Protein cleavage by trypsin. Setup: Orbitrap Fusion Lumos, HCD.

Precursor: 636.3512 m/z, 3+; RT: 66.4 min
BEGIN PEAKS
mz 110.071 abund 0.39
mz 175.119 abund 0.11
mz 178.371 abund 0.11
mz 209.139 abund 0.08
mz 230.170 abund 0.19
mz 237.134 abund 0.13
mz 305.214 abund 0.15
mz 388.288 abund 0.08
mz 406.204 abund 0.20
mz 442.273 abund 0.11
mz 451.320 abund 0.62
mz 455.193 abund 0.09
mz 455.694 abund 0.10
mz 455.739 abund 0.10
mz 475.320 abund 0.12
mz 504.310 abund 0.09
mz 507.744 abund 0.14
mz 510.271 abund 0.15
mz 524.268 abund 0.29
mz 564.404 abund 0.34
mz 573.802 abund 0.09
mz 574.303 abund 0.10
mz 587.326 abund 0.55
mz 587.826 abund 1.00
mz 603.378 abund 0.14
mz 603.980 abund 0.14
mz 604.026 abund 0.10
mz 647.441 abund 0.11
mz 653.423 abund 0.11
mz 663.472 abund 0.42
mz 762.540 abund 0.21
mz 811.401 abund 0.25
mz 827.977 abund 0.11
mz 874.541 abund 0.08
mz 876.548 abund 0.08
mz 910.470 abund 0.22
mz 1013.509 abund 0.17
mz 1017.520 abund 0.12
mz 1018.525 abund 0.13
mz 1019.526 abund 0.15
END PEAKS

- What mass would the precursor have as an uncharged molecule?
  1906.032 Da, the result of (m/z minus 1.00728) times 3.

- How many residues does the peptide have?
  Residues: 11.

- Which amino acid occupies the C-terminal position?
  Lysine, written K.

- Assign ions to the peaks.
  - 451.320: y_1
- 564.404: y_2
- 663.472: y_3
- 762.540: y_4
- 442.273: b_1
- 455.193: b_5++
- 811.401: b_5-H3PO4
- 406.204: b_5-H3PO4++
- 910.470: b_6-H3PO4
- 455.739: b_6-H3PO4++
- 524.268: b_7-H3PO4++
- 573.802: b_8-H3PO4++
- 209.139: int(VH-CO)
- 237.134: int(VH)
- 110.071: Imm-H
- 305.214: intact tag
- 455.694: b_5++ isotope
- 574.303: b_8-H3PO4++ isotope

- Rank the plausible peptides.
  (tmtpro)-HS(ph)GQDVHVVLK(tmtpro)
How sure: 0.99
Alternatives: -

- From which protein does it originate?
  NSFL1 cofactor p47 (Nsfl1c, Q9CZ44), residues 175 to 185.

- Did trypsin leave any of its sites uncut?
  None present.

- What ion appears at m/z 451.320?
  m/z: 451.320 | Ion: y_1 | Description: the last residue (K), charge 1+

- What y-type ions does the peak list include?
  y1, y2, y3 and y4.